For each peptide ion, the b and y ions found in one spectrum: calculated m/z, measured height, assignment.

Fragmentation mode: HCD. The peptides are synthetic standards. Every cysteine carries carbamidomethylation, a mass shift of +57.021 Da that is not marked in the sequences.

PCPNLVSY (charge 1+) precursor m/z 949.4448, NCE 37
```
(182.0812, 3) "y1"
(258.0907, 100) "b2"
(269.1132, 7) "y2"
(355.1435, 1) "b3"
(469.1864, 21) "b4"
(582.2704, 13) "b5"
(681.3389, 1) "b6"
(692.3614, 1) "y6"
```

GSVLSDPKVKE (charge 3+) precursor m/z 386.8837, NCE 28
```
(145.0608, 10) "b2"
(148.0604, 9) "y1"
(244.1292, 4) "b3"
(276.1554, 5) "y2"
(300.6894, 100) "y5²⁺"
(357.2133, 1) "b4"
(358.2029, 3) "y6²⁺"
(375.2238, 5) "y3"
(401.7189, 11) "y7²⁺"
(458.2609, 25) "y8²⁺"
(503.3188, 4) "y4"
(507.7951, 4) "y9²⁺"
(600.3715, 16) "y5"
(715.3985, 3) "y6"
(802.4305, 9) "y7"
(915.5146, 1) "y8"
```

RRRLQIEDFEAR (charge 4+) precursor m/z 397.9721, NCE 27
```
(175.1190, 7) "y1"
(237.4893, 6) "b5³⁺"
(246.1561, 42) "y2"
(261.6372, 3) "y4²⁺"
(275.1840, 2) "b6³⁺"
(318.1982, 19) "b7³⁺"
(355.7303, 3) "b5²⁺"
(356.5405, 100) "b8³⁺"
(375.1987, 30) "y3"
(405.5633, 5) "b9³⁺"
(448.5775, 7) "b10³⁺"
(476.7936, 5) "b7²⁺"
(522.2671, 10) "y4"
(534.3071, 23) "b8²⁺"
(607.8412, 6) "b9²⁺"
(637.2940, 6) "y5"
(672.3625, 1) "b10²⁺"
```

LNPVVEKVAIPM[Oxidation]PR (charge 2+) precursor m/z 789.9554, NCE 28
```
(175.1190, 8) "y1"
(228.1343, 17) "b2"
(325.1870, 8) "b3"
(424.2554, 12) "b4"
(516.2599, 33) "y4"
(523.3239, 12) "b5"
(578.3314, 4) "y10²⁺"
(629.3439, 17) "y5"
(652.3665, 8) "b6"
(676.3920, 100) "y12²⁺"
(700.3810, 29) "y6"
(733.4134, 4) "y13²⁺"
(799.4495, 33) "y7"
(879.5298, 17) "b8"
(927.5444, 12) "y8"
(950.5670, 12) "b9"
(1056.5870, 21) "y9"
(1063.6510, 8) "b10"
(1155.6554, 21) "y10"
```

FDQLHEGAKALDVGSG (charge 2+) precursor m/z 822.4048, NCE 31
```
(163.0713, 18) "y2"
(220.0928, 20) "y3"
(263.1026, 20) "b2"
(319.1612, 15) "y4"
(391.1612, 67) "b3"
(434.1881, 5) "y5"
(504.2453, 15) "b4"
(513.7538, 7) "b9²⁺"
(547.2722, 5) "y6"
(549.2723, 24) "b10²⁺"
(570.7858, 17) "y12²⁺"
(605.8144, 22) "b11²⁺"
(618.3093, 9) "y7"
(627.3279, 10) "y13²⁺"
(641.3042, 36) "b5"
(663.3279, 100) "b12²⁺"
(691.3572, 12) "y14²⁺"
(712.8621, 44) "b13²⁺"
(741.3728, 18) "b14²⁺"
(746.4043, 12) "y8"
(748.8706, 5) "y15²⁺"
(770.3468, 38) "b6"
(784.8888, 14) "b15²⁺"
(817.4414, 6) "y9"
(827.3682, 15) "b7"
(874.4629, 29) "y10"
(898.4053, 38) "b8"
(1003.5055, 27) "y11"
(1026.5004, 22) "b9"
(1097.5375, 10) "b10"
(1140.5643, 45) "y12"
(1210.6215, 25) "b11"
(1253.6484, 7) "y13"
(1325.6484, 23) "b12"
(1424.7168, 5) "b13"
```